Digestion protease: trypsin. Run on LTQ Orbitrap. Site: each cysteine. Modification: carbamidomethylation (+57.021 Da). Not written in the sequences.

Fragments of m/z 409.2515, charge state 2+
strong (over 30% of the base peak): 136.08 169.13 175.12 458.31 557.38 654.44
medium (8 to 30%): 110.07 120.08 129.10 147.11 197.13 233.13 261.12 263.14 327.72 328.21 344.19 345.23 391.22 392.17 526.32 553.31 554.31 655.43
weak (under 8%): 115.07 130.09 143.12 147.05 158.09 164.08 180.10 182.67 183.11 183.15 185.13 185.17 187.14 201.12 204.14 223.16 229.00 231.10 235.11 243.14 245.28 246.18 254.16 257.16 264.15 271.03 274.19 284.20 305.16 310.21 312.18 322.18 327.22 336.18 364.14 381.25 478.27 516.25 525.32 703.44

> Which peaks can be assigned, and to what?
{"y_1": 175.12, "y_2": 274.19, "y_3": 345.23, "y_4": 458.31, "y_5": 557.38, "y_6": 654.44, "y_6^2+": 327.72, "b_2": 261.12, "y_1-NH3": 158.09, "y_2-NH3": 257.16, "a_2": 233.13, "internal PV-CO": 169.13, "internal LA": 185.13, "internal PV": 197.13, "internal PVL": 310.21, "internal PVLA": 381.25, "imm. Y": 136.08}

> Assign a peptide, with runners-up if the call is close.
YPVLAVR (high, 99%)